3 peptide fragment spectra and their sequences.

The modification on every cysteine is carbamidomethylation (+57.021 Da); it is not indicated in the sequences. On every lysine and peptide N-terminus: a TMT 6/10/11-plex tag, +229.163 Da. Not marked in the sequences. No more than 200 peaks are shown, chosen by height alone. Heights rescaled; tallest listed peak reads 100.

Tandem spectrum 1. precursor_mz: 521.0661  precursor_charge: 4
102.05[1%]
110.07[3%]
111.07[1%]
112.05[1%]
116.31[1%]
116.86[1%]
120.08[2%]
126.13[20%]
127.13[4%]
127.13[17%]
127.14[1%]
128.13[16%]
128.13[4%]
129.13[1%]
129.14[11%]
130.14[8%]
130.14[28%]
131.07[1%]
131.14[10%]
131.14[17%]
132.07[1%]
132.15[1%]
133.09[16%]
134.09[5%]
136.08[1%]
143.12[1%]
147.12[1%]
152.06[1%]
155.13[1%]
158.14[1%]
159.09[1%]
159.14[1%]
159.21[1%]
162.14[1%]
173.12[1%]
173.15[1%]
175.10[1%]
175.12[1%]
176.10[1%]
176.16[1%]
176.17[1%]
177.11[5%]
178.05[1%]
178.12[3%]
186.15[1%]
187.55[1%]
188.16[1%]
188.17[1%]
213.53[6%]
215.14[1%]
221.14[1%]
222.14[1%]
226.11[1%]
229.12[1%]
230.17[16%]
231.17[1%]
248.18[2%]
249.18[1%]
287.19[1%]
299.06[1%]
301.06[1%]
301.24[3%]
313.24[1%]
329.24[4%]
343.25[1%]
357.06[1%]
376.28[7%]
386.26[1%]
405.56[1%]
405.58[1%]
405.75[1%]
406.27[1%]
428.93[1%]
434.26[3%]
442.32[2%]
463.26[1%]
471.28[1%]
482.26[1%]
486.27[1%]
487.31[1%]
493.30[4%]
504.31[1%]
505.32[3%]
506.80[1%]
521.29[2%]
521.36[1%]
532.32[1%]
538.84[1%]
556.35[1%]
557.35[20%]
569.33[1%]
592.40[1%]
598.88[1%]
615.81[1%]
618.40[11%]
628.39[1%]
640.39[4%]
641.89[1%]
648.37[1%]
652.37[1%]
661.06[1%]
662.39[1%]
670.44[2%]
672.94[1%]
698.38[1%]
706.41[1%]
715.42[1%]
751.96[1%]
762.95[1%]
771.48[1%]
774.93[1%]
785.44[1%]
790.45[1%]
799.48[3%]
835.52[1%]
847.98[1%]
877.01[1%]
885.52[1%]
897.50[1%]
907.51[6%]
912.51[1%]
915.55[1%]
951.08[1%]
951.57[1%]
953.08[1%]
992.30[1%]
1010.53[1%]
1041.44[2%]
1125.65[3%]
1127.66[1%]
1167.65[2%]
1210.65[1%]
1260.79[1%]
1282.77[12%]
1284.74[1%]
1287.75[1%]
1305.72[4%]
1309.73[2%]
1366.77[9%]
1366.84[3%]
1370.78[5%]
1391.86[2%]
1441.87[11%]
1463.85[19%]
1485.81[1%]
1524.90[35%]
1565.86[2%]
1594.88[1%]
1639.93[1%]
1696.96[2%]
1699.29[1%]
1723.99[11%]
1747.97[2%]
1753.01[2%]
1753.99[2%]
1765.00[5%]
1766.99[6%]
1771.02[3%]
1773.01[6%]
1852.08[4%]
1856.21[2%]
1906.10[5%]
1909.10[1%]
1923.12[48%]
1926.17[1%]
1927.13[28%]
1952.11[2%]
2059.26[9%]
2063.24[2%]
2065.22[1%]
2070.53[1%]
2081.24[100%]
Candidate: VLDLELKGDIEK + a sodium ion in place of a proton (+21.982 Da) (site open)
Confidence: 0.90
Alternative assignments: none close
Marked peaks:
imm. E: 102.05
reporter: 126.13
reporter: 127.13
reporter: 127.13
reporter: 127.14
reporter: 128.13
reporter: 128.13
reporter: 129.13
reporter: 129.14
reporter: 130.14
reporter: 130.14
reporter: 131.14
reporter: 131.14
reporter isotope: 132.15
cleaved tag: 230.17
cleaved tag isotope: 231.17
a1: 301.24
b1: 329.24
y1: 376.28
b2: 442.32
y8+++: 471.28
y2-H2O: 487.31
y2: 505.32
b3: 557.35
y3: 618.40
y7++: 641.89
b4: 670.44
y8++: 706.41
y9++: 762.95
a5: 771.48
b5: 799.48
y11++: 877.01
y7: 1282.77
b9: 1463.85
y9: 1524.90
y10: 1639.93
y11: 1753.01
parent: 2081.24

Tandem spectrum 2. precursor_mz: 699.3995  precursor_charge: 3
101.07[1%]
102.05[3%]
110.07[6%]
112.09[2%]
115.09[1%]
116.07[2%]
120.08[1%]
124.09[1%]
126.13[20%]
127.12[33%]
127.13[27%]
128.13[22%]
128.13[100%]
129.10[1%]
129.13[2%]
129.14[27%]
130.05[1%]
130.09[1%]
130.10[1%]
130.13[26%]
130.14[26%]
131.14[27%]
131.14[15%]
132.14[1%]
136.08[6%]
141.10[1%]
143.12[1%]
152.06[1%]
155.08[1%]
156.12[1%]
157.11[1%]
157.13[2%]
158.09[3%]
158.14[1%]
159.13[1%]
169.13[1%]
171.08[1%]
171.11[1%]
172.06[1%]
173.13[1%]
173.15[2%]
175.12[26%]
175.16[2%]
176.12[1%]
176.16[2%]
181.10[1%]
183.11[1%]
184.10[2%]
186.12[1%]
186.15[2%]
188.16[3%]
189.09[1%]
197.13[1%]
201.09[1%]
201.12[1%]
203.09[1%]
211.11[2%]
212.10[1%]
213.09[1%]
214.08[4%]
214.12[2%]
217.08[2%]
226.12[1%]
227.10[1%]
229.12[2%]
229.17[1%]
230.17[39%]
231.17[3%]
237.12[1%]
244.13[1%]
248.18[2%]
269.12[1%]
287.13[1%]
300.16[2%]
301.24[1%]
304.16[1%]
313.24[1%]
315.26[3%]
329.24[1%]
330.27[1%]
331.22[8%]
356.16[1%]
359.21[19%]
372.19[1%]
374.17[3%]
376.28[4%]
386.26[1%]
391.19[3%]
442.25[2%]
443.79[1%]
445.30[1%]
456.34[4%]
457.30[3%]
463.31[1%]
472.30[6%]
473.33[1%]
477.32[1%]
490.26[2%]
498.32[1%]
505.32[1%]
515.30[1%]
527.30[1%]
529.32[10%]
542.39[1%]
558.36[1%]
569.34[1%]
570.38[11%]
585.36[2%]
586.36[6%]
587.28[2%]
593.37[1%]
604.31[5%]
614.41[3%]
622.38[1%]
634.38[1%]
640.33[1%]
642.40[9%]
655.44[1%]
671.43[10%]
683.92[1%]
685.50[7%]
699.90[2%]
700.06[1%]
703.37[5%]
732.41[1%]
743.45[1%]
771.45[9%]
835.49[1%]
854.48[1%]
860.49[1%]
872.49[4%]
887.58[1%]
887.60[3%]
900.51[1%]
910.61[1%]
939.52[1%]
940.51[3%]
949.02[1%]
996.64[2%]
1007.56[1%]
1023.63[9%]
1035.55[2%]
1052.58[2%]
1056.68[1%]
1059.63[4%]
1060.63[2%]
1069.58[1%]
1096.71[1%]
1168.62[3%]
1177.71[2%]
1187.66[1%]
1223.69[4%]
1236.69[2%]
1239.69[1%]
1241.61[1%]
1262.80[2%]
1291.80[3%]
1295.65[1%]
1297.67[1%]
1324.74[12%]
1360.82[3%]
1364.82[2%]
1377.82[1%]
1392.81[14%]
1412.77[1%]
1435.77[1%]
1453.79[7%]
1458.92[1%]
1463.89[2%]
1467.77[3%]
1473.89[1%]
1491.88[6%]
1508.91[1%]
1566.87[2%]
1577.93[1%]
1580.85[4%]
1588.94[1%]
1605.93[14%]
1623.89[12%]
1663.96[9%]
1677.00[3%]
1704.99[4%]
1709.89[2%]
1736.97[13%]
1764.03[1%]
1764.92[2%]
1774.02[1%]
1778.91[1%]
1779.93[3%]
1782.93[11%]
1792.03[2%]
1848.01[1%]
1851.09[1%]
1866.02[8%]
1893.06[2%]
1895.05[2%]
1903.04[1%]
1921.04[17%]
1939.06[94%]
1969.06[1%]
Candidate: ELGIETYKVNVSER with an M+1 precursor
Confidence: 0.99
Alternative assignments: none close
Cleavages seen: 13 of 13
Marked peaks:
imm. E: 102.05
imm. R-NH3: 112.09
reporter: 126.13
reporter: 127.12
reporter: 127.13
reporter: 128.13
reporter: 128.13
reporter: 129.13
reporter: 129.14
reporter: 130.13
reporter: 130.14
reporter: 131.14
reporter: 131.14
reporter isotope: 132.14
imm. Y: 136.08
int LG-CO: 143.12
y1-H2O: 157.11
y1-NH3: 158.09
int LG: 171.11
y1: 175.12
y1 isotope: 176.12
int VN-CO: 186.12
int SE-CO: 189.09
int VN: 214.12
int SE: 217.08
cleaved tag: 230.17
cleaved tag isotope: 231.17
y4-NH3++: 237.12
y2-NH3: 287.13
int GIE: 300.16
y2: 304.16
a1: 331.22
b1: 359.21
y3-NH3: 374.17
y3: 391.19
b2: 472.30
y4: 490.26
b3: 529.32
y5-NH3: 587.28
y5: 604.31
a4: 614.41
int TYK: 622.38
b4: 642.40
y6: 703.37
a5: 743.45
b5: 771.45
b6-H2O: 854.48
b6: 872.49
a7: 1007.56
b7: 1035.55
y8: 1223.69
y9: 1324.74
a8: 1364.82
b8: 1392.81
y10-H2O: 1435.77
y10: 1453.79
a9: 1463.89
b9: 1491.88
y11: 1566.87
a10: 1577.93
b10: 1605.93
y12: 1623.89
a11: 1677.00
b11: 1704.99
y13: 1736.97
a12: 1764.03
b12-H2O: 1774.02
b12: 1792.03
b13-H2O: 1903.04

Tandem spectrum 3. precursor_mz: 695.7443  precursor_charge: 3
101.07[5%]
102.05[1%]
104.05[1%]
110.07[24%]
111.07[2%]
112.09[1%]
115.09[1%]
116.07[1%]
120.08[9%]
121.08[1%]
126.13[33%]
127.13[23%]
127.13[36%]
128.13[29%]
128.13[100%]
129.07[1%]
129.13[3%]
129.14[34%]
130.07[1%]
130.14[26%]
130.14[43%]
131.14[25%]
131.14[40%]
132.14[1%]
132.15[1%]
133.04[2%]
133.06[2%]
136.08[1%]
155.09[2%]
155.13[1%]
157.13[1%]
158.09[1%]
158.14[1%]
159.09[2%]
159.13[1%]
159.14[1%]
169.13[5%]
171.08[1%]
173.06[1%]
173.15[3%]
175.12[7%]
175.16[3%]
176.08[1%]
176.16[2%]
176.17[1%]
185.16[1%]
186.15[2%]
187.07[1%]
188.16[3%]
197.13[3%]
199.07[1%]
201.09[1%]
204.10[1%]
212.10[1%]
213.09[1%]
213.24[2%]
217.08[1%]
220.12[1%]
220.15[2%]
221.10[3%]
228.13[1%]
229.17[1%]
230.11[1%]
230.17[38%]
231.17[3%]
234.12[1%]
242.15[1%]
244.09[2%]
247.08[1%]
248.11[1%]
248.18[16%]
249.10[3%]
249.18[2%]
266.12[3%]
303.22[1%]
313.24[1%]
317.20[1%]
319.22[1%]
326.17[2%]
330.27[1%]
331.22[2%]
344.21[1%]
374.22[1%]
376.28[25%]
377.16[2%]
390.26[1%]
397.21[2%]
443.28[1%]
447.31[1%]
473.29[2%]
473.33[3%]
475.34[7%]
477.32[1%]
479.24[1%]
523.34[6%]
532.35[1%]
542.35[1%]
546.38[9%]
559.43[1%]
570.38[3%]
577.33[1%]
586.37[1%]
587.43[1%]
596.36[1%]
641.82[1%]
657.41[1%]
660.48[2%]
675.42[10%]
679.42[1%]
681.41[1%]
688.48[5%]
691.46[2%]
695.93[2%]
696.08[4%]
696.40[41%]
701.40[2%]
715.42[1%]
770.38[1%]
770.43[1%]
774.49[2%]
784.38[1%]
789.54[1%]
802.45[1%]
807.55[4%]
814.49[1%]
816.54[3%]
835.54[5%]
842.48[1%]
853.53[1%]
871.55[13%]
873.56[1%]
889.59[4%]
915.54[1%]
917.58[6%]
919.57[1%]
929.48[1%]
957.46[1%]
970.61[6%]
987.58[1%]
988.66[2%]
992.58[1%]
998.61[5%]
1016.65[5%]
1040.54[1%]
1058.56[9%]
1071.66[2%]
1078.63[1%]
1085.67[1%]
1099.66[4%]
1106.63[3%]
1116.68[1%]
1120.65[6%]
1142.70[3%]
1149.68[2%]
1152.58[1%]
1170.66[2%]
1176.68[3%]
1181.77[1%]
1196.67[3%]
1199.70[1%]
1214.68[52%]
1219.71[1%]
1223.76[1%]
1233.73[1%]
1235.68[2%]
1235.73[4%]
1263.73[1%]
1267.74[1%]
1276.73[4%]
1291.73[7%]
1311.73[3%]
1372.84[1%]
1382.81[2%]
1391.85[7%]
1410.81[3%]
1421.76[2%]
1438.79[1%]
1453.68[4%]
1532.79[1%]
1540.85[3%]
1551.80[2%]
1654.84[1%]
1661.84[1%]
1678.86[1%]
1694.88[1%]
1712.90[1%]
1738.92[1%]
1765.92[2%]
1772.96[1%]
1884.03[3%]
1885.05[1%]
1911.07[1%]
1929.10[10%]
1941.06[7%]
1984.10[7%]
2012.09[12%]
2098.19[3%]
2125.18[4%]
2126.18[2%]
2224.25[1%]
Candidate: TKFYTDPVEAVK
Confidence: 0.99
Alternative assignments: none close
Cleavages seen: 11 of 11
Cleavage: one end was not made by the enzyme
Marked peaks:
imm. E: 102.05
imm. F: 120.08
imm. F isotope: 121.08
reporter: 126.13
reporter: 127.13
reporter: 127.13
reporter: 128.13
reporter: 128.13
reporter: 129.13
reporter: 129.14
reporter: 130.14
reporter: 130.14
reporter: 131.14
reporter: 131.14
reporter isotope: 132.14
reporter isotope: 132.15
imm. Y: 136.08
cleaved tag: 230.17
cleaved tag isotope: 231.17
a1: 303.22
int PVE: 326.17
b1: 331.22
y1: 376.28
int PVEA: 397.21
y2: 475.34
y3: 546.38
y4-H2O: 657.41
a2: 660.48
y4: 675.42
b2: 688.48
b9++: 770.43
y5: 774.49
a3: 807.55
b3: 835.54
y6-H2O: 853.53
y6: 871.55
a4: 970.61
b4: 998.61
a5: 1071.66
b5: 1099.66
b6-H2O: 1196.67
b6: 1214.68
b7: 1311.73
a8: 1382.81
b8: 1410.81

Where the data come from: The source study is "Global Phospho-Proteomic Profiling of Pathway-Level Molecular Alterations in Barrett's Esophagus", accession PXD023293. Species sampled: Homo sapiens. Protein cleavage by trypsin. Data acquired on Q Exactive HF-X. Note that fragments of known charge are reported as if singly charged.